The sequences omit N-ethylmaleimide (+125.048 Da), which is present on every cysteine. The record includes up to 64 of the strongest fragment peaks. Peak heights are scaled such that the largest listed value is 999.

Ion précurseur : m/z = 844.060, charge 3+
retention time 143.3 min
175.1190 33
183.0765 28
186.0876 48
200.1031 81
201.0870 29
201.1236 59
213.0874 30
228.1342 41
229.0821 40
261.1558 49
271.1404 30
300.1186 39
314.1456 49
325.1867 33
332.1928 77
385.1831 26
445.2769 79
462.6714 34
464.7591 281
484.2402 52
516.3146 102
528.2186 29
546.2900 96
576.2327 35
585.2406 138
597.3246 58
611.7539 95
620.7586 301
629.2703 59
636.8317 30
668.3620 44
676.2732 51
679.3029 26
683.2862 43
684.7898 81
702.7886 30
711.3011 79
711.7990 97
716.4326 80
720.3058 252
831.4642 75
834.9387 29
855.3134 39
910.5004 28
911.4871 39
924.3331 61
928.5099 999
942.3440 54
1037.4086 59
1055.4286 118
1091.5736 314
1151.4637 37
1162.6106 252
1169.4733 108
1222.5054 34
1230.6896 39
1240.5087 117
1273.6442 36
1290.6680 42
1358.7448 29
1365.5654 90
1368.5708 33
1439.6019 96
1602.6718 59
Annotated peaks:
y2	261.1558
y3	332.1928
y4	445.2769
y5	516.3146
y7	716.4326
y8	831.4642
y9	928.5099
y9 2+	464.7591
y10	1091.5736
y10 2+	546.2900
y11	1162.6106
y12	1290.6680
b6	855.3134
b7	942.3440
b8	1055.4286
b8 2+	528.2186
b9	1169.4733
b9 2+	585.2406
b10	1240.5087
b10 2+	620.7586
b11	1368.5708
b11 2+	684.7898
b12	1439.6019
b12 2+	720.3058
b13	1602.6718
y9-H2O	910.5004
y9-NH3	911.4871
y12-NH3	1273.6442
y12-H2O 2+	636.8317
b7-H2O	924.3331
b7-H2O 2+	462.6714
b8-H2O	1037.4086
b9-H2O	1151.4637
b9-H2O 2+	576.2327
b10-H2O	1222.5054
b10-H2O 2+	611.7539
b11-NH3 2+	676.2732
b12-H2O 2+	711.3011
b12-NH3 2+	711.7990
a2	201.1236
int(NA)	186.0876
int(AQ)	200.1031
int(PD)	213.0874
int(LN)	228.1342
int(AQA)	271.1404
int(PDS)	300.1186
int(NAQ)	314.1456
int(NAQA)	385.1831
int(PDSLA)	484.2402
int(PDSLAL)	597.3246
Proposed peptide: EVNHM(ox)CSLNAQAYPDSLALANK
Probability correct: 99%
PTMs: oxidation on M5; Elemental formula: C107H168N30O37S2; Calculated mass: 2529.1628 Da; Explained intensity: 90%; Backbone bonds with an ion: 14 of 21; Precursor neutral mass: 2529.158 Da; Order not shown by the fragments: E1-C6, S16-L17, N21-K22

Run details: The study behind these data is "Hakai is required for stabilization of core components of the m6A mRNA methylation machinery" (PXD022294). Sample origin: Drosophila melanogaster. Recorded for this sample: strain: S2R+; material: cells; genotype: control knockdown (lacZ dsRNA). The digestion used trypsin. The instrument was Q Exactive Plus, and the fragmentation method was HCD.